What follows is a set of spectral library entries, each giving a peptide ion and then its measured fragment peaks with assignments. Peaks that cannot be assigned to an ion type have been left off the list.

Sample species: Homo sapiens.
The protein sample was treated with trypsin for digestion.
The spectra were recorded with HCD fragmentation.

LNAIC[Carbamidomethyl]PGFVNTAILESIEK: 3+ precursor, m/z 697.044
120.082 556 immonium F
129.103 100 y1-H2O
133.044 215 immonium C(cam)
147.114 162 y1
155.082 186 int. PG
198.088 145 int. NT-H2O
211.109 171 b2-NH3
216.099 169 int. NT
228.136 898 b2
243.135 121 int. LE
258.146 215 y2-H2O
276.157 221 y2
299.173 999 b3
302.151 234 int. PGF
312.157 131 int. LES-H2O
315.114 147 int. C[Carbamidomethyl]PG
330.168 117 int. LES
384.263 146 a4
401.221 146 int. PGFV
412.258 166 b4
459.205 201 int. NAIC[Carbamidomethyl]
462.183 114 int. C[Carbamidomethyl]PGF
476.274 348 y4
515.262 126 int. PGFVN
572.289 175 b5
605.317 295 y5
718.402 547 y6
750.912 133 y14-NH3 2+
831.489 468 y7
873.432 114 b8
902.524 247 y8
1003.573 101 y9
1117.616 139 y10
How sure: 99%

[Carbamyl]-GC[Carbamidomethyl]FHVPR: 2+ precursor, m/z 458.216
120.081 142 immonium F
133.043 210 immonium C(cam)
158.093 99 y1-NH3
175.119 620 y1
209.140 88 int. HV-CO
233.071 73 a2
237.135 106 int. HV
254.653 413 y4 2+
255.145 188 y2-NH3
261.065 232 b2
272.172 999 y2
285.135 194 int. FH
328.187 137 y5 2+
354.214 63 y3-NH3
371.240 627 y3
384.203 140 int. FHV
408.202 94 y6 2+
449.703 59 precursor-NH3 2+
508.299 799 y4
517.197 81 a4
545.192 121 b4
655.367 467 y5
How sure: 99%